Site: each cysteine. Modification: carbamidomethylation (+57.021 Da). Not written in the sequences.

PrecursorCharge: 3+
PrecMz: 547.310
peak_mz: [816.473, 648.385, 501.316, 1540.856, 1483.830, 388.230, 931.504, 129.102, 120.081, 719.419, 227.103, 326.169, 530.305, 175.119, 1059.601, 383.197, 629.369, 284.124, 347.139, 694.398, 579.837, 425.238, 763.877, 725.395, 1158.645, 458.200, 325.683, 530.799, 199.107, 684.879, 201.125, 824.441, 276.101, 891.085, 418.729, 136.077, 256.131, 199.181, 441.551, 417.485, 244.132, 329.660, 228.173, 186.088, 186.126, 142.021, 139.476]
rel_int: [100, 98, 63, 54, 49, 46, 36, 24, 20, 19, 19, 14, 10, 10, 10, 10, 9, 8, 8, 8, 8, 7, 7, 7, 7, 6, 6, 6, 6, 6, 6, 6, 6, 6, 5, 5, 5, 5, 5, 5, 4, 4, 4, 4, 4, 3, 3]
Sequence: VGPEVVKDPAFLVNR (confidence 99%)
Chemical formula: C75H122N20O21
Intensity explained: 85%
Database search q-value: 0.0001
Organism: Trichoplusia ni
Measured neutral mass: 1638.908 Da
Ions assigned: 120.081 is imm F, 129.102 is a2, 175.119 is y1, 199.107 is internal PE-CO, 227.103 is internal PE, 228.173 is internal VK, 244.132 is internal KD, 284.124 is internal GPE, 326.169 is internal PEV, 383.197 is b4, 388.230 is y3, 425.238 is internal PEVV, 501.316 is y4, 530.305 is y9++, 579.837 is y10++, 629.369 is y11++, 648.385 is y5, 684.879 is y12-H2O++, 719.419 is y6, 816.473 is y7, 824.441 is b8, 931.504 is y8, 1059.601 is y9, 1158.645 is y10, 1483.830 is y13, 1540.856 is y14

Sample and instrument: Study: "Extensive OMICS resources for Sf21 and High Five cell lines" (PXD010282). The study's record names Spodoptera frugiperda and Trichoplusia ni. Sample conditions: strain: High Five; material: cells; extract: tryptic peptides, high pH reversed-phase prefractionated; method: MaxQuant Andromeda peak list, HCD FTMS. Protein digestion was performed with trypsin. These are deconvoluted peaks, so an ion of higher charge, the precursor included, can appear at its 1+ m/z.